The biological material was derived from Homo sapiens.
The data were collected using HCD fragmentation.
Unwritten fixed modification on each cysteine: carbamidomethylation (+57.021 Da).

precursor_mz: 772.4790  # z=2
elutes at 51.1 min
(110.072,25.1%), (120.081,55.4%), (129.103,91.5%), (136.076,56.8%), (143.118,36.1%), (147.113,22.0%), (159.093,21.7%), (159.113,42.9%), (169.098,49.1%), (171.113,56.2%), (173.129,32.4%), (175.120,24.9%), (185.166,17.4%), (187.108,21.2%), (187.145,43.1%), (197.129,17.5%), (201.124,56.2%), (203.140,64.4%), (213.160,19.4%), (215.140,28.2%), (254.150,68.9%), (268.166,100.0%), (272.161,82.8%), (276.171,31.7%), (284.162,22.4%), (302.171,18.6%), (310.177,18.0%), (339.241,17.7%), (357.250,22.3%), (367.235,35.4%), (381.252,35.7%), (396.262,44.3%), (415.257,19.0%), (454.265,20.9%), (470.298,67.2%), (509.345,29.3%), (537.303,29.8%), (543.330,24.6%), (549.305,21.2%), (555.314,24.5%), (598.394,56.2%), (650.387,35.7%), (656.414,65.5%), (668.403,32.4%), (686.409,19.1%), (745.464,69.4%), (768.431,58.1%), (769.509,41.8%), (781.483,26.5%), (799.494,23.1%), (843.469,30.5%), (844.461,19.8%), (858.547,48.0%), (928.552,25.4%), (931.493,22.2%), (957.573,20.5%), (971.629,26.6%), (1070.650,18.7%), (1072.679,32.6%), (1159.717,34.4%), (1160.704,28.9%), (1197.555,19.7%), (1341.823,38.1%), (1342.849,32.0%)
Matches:
#1 VATLSTLLFKPAVIA, 0.99
Modifications: none
Chemical formula: C74H126N16O19
Calculated monoisotopic mass: 1542.9385 Da
Explained intensity: 63%
Neutral mass: 1542.943 Da
Peak assignments: y2 = 203.140, y5 = 470.298, y6 = 598.394, y7 = 745.464, y8 = 858.547, y9 = 971.629, y10 = 1072.679, y11 = 1159.717, b2 = 171.113, b3 = 272.161, b7 = 686.409, b8 = 799.494, b13 = 1341.823, b3-H2O = 254.150, b4-H2O = 367.235, b5-H2O = 454.265, b6-H2O = 555.314, b7-H2O = 668.403, b8-H2O = 781.483, b9-H2O = 928.552, a2 = 143.118, internal-PA = 169.098, internal-LS-CO = 173.129, internal-VI-CO = 185.166, internal-TL-CO = 187.145, internal-TL-H2O = 197.129, internal-LS = 201.124, internal-VI = 213.160, internal-TL = 215.140, internal-PAV = 268.166, internal-FK = 276.171, internal-TLS-H2O = 284.162, internal-TLS = 302.171, internal-PAVI = 381.252, internal-KPAV = 396.262, internal-LSTL = 415.257, imm F = 120.081